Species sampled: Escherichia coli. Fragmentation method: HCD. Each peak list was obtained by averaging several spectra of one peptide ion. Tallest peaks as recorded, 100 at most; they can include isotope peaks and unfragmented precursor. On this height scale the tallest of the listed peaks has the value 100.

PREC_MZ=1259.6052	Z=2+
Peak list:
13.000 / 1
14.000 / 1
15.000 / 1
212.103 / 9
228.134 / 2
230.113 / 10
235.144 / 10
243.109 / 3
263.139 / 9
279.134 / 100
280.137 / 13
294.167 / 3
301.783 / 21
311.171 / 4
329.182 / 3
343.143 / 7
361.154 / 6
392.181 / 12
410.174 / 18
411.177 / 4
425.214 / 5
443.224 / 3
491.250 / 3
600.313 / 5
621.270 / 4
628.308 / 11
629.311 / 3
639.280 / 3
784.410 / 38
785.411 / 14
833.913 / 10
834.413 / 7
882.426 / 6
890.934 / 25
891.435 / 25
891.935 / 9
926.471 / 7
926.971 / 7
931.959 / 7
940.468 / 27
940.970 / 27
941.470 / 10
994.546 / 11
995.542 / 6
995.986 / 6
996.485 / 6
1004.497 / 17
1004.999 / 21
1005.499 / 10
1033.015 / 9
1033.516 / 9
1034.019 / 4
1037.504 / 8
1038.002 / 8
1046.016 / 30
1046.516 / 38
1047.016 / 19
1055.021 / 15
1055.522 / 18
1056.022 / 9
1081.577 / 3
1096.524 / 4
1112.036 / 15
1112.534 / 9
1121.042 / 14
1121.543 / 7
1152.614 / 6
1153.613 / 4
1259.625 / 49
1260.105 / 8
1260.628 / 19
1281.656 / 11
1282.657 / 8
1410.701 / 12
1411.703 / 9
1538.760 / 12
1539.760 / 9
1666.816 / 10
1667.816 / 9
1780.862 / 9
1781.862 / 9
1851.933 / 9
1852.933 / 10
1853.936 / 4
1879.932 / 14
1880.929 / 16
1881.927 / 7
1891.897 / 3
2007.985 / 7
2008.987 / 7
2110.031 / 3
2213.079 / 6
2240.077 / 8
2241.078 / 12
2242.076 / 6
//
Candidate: YVEVHRPLSAEEQQNVQTMPY
How sure: 99%
PTMs: none
Bonds covered: 17 of 20
Order not shown by the fragments: Y1-V2, P7-L8, P20-Y21
Peak labels: {"279.134": "y2", "410.174": "y3", "639.280": "y5", "263.139": "b2", "392.181": "b3", "491.250": "b4", "628.308": "b5", "784.410": "b6", "994.546": "b8", "1081.577": "b9", "1152.614": "b10", "1281.656": "b11", "1410.701": "b12", "1538.760": "b13", "1666.816": "b14", "833.913": "b14^2", "1780.862": "b15", "890.934": "b15^2", "1879.932": "b16", "940.468": "b16^2", "2007.985": "b17", "1004.497": "b17^2", "1055.021": "b18^2", "2240.077": "b19", "621.270": "y5-H2O", "882.426": "b15-NH3^2", "931.959": "b16-NH3^2", "995.986": "b17-NH3^2", "1046.016": "b18-H2O^2", "1112.036": "b19-NH3^2", "235.144": "a2", "600.313": "a5", "1851.933": "a16", "212.103": "internal QT-H2O", "228.134": "internal VQ", "230.113": "internal QT", "243.109": "internal QN", "294.167": "internal HR", "311.171": "internal VQT-H2O", "329.182": "internal VQT", "343.143": "internal QTM-H2O", "361.154": "internal QTM", "443.224": "internal NVQT", "280.137": "y2 isotope", "411.177": "y3 isotope", "629.311": "b5 isotope", "785.411": "b6 isotope", "834.413": "b14^2 isotope", "891.435": "b15^2 isotope", "891.935": "b15^2 2nd isotope", "940.970": "b16^2 isotope", "941.470": "b16^2 2nd isotope", "995.542": "b8 isotope", "996.485": "b17-NH3^2 isotope", "1004.999": "b17^2 isotope", "1005.499": "b17^2 2nd isotope", "1046.516": "b18-H2O^2 isotope", "1047.016": "b18-H2O^2 2nd isotope", "1055.522": "b18^2 isotope", "1056.022": "b18^2 2nd isotope", "1112.534": "b19-NH3^2 isotope", "1153.613": "b10 isotope", "1282.657": "b11 isotope", "1411.703": "b12 isotope", "1539.760": "b13 isotope", "1667.816": "b14 isotope", "1781.862": "b15 isotope", "1852.933": "a16 isotope", "1853.936": "a16 2nd isotope", "1880.929": "b16 isotope", "1881.927": "b16 2nd isotope", "2008.987": "b17 isotope", "2241.078": "b19 isotope", "2242.076": "b19 2nd isotope"}